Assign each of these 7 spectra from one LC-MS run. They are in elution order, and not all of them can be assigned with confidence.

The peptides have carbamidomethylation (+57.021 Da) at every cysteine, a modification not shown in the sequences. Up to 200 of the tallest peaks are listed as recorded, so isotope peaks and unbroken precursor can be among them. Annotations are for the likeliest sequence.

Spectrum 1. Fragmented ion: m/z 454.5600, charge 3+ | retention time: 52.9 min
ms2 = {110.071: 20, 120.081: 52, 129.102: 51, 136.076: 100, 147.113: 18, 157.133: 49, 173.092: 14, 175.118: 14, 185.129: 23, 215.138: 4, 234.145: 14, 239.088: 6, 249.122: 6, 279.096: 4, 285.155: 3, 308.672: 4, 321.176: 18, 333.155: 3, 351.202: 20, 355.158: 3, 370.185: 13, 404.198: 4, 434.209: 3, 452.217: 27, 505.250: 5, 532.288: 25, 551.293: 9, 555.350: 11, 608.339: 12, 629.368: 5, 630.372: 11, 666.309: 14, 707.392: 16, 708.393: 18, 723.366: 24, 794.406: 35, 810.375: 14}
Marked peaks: no assignments
Candidate: no confident match

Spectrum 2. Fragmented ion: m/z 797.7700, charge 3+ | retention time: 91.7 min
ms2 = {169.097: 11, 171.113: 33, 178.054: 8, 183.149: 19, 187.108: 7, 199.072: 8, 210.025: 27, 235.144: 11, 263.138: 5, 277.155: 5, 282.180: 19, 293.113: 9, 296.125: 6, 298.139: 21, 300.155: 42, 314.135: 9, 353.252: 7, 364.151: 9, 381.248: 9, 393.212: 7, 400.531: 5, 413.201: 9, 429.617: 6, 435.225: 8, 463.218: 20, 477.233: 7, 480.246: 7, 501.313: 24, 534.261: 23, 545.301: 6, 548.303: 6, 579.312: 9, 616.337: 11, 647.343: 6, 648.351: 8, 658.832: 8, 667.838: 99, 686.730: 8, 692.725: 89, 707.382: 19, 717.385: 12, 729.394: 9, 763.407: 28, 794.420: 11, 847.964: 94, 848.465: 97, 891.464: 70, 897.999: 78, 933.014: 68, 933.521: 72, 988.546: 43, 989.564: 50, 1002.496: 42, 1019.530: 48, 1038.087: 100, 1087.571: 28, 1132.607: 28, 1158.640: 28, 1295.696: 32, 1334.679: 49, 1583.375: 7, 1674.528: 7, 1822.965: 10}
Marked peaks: no assignments
Candidate: no confident match
Seems to contain ions of: VAEYIQGAFANGNIK (2+), giving 171.113: b2; 300.155: b3; 463.218: b4; 545.301: y5; 616.337: y6; 763.407: y7; 891.464: y9; 1019.530: y10; 1132.607: y11

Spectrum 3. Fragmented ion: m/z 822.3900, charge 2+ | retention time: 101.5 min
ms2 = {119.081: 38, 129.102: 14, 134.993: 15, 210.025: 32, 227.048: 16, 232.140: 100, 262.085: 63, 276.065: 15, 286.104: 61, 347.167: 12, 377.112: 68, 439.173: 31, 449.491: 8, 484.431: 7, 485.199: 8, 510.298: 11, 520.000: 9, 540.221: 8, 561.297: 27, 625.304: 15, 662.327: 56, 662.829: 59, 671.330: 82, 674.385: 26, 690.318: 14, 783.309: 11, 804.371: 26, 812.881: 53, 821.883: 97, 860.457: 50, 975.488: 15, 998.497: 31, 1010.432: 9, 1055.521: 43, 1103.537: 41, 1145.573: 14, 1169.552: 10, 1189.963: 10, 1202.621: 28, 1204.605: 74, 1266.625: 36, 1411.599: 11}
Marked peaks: no assignments
Candidate: unidentified

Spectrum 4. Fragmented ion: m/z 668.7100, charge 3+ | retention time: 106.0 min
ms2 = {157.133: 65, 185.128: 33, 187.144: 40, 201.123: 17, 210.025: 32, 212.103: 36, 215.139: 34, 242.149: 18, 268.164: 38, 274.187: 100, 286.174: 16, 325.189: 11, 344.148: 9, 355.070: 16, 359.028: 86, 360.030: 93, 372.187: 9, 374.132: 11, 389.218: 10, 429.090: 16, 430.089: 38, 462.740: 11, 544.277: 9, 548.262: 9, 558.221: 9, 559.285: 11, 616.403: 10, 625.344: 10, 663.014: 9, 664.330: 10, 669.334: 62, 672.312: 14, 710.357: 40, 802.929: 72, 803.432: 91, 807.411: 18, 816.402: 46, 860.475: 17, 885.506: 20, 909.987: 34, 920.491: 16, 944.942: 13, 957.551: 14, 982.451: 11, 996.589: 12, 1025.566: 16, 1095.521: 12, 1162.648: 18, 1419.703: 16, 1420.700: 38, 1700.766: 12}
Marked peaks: no assignments
Candidate: no confident match

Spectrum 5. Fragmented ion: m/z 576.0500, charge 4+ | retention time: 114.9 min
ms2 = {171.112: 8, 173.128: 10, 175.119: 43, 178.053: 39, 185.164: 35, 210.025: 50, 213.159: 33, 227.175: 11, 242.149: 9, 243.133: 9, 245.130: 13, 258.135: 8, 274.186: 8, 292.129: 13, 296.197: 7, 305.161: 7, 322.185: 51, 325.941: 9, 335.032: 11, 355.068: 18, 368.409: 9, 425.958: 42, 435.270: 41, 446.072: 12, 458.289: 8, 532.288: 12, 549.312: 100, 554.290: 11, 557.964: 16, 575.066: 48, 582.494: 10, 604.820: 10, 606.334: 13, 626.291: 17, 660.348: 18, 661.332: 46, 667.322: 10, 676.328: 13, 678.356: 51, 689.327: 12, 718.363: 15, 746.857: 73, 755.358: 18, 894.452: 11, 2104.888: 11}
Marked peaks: no assignments
Candidate: no reliable match

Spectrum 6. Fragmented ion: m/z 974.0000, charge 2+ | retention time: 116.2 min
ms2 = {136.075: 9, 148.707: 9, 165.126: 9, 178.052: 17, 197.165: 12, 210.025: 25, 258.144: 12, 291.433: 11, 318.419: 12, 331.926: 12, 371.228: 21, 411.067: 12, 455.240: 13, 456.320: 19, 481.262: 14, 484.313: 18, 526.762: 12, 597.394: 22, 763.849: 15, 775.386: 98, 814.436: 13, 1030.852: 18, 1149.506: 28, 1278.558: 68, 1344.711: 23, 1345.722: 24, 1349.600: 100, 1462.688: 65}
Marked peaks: no assignments
Candidate: unknown

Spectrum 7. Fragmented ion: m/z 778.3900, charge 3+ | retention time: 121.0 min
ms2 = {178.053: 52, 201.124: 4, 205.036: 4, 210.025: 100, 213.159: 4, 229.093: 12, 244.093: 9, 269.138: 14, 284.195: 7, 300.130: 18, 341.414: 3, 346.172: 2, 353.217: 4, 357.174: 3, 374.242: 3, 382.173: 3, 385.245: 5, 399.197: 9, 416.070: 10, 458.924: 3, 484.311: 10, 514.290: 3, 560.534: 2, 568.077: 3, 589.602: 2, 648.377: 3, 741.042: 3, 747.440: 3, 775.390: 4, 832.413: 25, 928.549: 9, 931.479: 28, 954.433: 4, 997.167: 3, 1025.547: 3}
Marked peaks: no assignments
Candidate: unassigned

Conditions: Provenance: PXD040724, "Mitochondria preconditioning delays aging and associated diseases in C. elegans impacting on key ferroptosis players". Organism: Caenorhabditis elegans. The study asks whether mild iron depletion, through frataxin silencing or the iron chelator bipyridine, protects C. elegans against hypoxia-, age- and proteotoxicity-induced neuromuscular decline, possibly by counteracting ferroptosis. Proteomics of worm lysates was used to examine the mechanism. Sample details: material: whole worms; extract: tryptic digest of worm lysate. Digestion: trypsin. Instrument used: Q Exactive.